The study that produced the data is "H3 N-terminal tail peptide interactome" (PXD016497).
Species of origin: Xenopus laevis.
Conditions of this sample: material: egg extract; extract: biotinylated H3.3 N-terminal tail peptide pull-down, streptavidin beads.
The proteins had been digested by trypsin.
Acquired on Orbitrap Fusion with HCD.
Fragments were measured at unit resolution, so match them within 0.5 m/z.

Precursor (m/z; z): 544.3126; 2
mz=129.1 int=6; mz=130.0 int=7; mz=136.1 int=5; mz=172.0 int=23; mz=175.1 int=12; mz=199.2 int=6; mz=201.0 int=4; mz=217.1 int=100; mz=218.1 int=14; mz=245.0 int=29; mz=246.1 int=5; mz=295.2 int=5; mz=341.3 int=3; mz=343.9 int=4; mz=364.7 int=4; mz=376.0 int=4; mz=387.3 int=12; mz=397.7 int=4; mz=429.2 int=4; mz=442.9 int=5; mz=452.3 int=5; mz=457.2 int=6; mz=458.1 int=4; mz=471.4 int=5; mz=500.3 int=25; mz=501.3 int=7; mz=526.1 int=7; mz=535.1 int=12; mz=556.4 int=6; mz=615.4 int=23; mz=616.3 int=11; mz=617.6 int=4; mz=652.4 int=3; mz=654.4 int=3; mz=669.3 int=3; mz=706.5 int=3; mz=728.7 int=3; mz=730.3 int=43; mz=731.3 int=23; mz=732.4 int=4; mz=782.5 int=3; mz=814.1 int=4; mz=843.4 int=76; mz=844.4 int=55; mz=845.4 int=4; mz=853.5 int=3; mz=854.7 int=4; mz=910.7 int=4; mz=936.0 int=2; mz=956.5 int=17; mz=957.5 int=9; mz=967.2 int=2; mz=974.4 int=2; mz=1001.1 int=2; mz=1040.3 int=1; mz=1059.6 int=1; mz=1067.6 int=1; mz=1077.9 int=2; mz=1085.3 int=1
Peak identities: 175.1 (y(1)) | 217.1 (a(2)) | 245.0 (b(2)) | 387.3 (y(3)) | 500.3 (y(4)) | 501.3 (y(4) isotope) | 535.1 (prec-H2O 2+) | 615.4 (y(5)) | 616.3 (y(5) isotope) | 730.3 (y(6)) | 731.3 (y(6) isotope) | 782.5 (b(7)-H2O) | 843.4 (y(7)) | 956.5 (y(8)) | 957.5 (y(8) isotope)
Top hit: MLLDDIVLR
Probability: 0.99
Molecular formula: C48H86N12O14S
Calculated monoisotopic mass: 1086.6107 Da
Error: -0.1 ppm
Share of listed intensity explained: 62%
Cleavages seen: 7 of 8
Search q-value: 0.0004
Protein match: KH-type splicing regulatory protein S homeolog isoform X1 (khsrp.S, A0A8J0U2Y3)
Protein positions: 155-163
Precursor neutral mass: 1086.611 Da